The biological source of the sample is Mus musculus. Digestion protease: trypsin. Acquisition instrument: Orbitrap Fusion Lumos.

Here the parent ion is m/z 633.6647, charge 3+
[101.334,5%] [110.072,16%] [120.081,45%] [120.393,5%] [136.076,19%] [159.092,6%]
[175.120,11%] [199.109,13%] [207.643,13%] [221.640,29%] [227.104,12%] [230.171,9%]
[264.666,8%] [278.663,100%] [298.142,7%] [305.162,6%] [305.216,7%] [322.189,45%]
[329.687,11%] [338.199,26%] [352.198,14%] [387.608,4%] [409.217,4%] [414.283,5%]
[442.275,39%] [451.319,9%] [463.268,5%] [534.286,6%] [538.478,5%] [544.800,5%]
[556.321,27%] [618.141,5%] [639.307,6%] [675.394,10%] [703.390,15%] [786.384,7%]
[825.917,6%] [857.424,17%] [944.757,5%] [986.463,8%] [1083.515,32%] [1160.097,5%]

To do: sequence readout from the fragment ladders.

Precursor m/z 633.6647 at 3+ works out to 1897.972 Da neutral mass.

y ladder, read from the C-terminal end, beginning with water plus a proton (19.018):
y1 175.120: +156.102 = R
y2 322.189: +147.069 = F
y(n) 639.307: +317.118 = tentatively M + W, order unknown
y(n) 786.384: +147.077 = F
y(n) 857.424: +71.040 = A
y(n) 986.463: +129.039 = E
y(n) 1083.515: +97.052 = P
What is left from the last y ion to MH+: 815.46 = a gap, left open

The b series goes from the N-terminus, and its starting value is a proton (1.007):
b1 442.275: +441.268 = H with the terminal +304.21
b2 556.321: +114.046 = N
b3 703.390: +147.069 = F

From b 703.390, y 1083.515 and the neutral mass: 113.08 = L/I

These singly charged ions give only part of the sequence: [TMTpro]-HNFLPEAF<gap 317.118>FR. Any L could be I.

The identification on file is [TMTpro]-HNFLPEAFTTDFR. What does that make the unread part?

Gap 317.118 -> TTD (317.122)
Its calculated mass is 1897.965 Da, and the precursor gives 1897.972.

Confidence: firm, 99%
Interpreted peaks: immonium H (110.072), immonium F (120.081), y1+ (175.120), internal PE-CO (199.109), b1++ (221.640), internal PE (227.104), b2++ (278.663), internal PEA (298.142), y2-NH3+ (305.162), whole tag (305.216), y2+ (322.189), b3++ (352.198), a1+ (414.283), b1+ (442.275), b2+ (556.321), y5+ (639.307), a3+ (675.394), b3+ (703.390), y6+ (786.384), y7+ (857.424), y8+ (986.463), y9+ (1083.515)